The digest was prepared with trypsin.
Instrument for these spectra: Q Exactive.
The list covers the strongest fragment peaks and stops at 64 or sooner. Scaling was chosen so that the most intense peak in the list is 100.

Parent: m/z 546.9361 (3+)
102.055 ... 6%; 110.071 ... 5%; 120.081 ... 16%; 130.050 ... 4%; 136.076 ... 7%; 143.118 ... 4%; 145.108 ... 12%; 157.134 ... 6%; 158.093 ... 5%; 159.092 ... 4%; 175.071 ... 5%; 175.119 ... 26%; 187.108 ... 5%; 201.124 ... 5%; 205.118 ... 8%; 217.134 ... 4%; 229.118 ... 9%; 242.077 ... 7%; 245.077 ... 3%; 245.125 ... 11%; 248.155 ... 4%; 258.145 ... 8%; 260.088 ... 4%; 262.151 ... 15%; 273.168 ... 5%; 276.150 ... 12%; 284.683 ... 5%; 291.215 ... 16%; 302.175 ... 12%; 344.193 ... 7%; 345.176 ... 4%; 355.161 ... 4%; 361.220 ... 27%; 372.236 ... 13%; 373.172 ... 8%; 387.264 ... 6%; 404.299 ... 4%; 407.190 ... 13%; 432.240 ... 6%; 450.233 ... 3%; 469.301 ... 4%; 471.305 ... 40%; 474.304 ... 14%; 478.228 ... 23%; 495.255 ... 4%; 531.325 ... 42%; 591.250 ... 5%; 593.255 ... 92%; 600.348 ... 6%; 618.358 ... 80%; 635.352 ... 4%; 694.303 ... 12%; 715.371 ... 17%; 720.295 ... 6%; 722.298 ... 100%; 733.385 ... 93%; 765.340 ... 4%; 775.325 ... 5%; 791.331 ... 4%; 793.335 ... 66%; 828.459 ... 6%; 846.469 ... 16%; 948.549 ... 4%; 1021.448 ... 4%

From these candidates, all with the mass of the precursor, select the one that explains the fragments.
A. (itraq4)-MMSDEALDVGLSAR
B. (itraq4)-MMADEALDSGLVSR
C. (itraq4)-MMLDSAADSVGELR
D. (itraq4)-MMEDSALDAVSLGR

B
Matched b and y ion counts: 3 for A, 15 for B, 3 for C and 4 for D.

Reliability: 99%
Fragment ions: {"175.119": "y1", "262.151": "y2", "361.220": "y3", "474.304": "y4", "531.325": "y5", "618.358": "y6", "733.385": "y7", "846.469": "y8", "276.150": "b1", "407.190": "b2", "478.228": "b3", "593.255": "b4", "722.298": "b5", "793.335": "b6", "1021.448": "b8", "158.093": "y1-NH3", "245.125": "y2-NH3", "344.193": "y3-NH3", "600.348": "y6-H2O", "715.371": "y7-H2O", "828.459": "y8-H2O", "775.325": "b6-H2O", "248.155": "a1", "450.233": "a3", "694.303": "a5", "765.340": "a6", "187.108": "internal VS", "201.124": "internal LD-CO", "229.118": "internal LD", "242.077": "internal DSG-H2O", "245.077": "internal DE", "258.145": "internal SGL", "260.088": "internal DSG", "373.172": "internal LDSG", "102.055": "imm. E", "145.108": "whole tag"}